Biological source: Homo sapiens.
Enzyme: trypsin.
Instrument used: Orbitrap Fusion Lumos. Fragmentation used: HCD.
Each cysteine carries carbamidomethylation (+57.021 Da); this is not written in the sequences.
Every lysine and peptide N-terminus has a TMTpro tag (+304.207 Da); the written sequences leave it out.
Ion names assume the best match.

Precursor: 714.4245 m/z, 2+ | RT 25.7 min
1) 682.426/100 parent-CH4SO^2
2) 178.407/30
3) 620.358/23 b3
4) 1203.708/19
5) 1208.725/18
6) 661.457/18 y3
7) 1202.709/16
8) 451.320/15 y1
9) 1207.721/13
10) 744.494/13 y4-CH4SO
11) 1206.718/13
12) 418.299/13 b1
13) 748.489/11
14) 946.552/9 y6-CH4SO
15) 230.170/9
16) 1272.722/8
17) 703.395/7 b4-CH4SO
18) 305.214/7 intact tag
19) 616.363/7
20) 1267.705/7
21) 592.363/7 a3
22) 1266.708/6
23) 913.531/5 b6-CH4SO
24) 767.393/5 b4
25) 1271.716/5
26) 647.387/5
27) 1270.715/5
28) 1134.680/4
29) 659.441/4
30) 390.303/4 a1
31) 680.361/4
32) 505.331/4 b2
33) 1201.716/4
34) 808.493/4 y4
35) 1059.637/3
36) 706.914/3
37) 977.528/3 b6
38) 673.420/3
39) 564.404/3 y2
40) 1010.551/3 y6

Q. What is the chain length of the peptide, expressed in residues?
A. A total of 7 residues.

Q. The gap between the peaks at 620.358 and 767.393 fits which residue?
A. Measured gap 147.035 versus residue mass 147.035: a match to methionine (M) with oxidation.

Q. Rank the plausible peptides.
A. LSDM(+15.99)PLK
Reliability: 0.99

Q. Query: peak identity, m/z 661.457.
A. m/z 661.457 is y3: the last 3 residues (PLK), charge 1+.

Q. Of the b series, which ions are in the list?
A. b1, b2, b3, b4 and b6.